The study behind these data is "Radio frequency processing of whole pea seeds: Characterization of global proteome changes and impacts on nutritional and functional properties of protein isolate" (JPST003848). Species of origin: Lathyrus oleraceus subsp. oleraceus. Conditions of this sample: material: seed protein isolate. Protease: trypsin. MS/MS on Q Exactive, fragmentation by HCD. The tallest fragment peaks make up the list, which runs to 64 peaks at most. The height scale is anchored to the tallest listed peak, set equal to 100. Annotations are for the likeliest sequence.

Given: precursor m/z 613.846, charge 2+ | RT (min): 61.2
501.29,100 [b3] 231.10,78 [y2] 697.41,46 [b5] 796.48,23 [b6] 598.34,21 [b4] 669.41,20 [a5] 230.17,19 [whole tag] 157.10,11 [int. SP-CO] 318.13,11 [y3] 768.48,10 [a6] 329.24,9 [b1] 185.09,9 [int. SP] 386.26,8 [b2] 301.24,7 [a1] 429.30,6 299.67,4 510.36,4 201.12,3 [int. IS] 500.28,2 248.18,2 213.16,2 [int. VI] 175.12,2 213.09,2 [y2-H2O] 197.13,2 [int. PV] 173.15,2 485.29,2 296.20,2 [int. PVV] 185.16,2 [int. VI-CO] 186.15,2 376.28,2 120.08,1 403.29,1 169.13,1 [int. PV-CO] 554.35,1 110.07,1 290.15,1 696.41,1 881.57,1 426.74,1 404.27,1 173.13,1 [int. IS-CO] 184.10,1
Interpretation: (+229.16)-VGDPVVISPD
Est. probability: 0.99
Molecular formula: C52[13C]4H92N11[15N]O18; Calculated mass: 1225.6757 Da; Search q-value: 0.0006; Protein: thioredoxin-dependent peroxiredoxin (KIW84_072235, A0A9D4ZWX1); Residues: 188-197; Species: Pisum sativum; Neutral mass: 1225.677 Da; Stretches of unproven order: P9-D10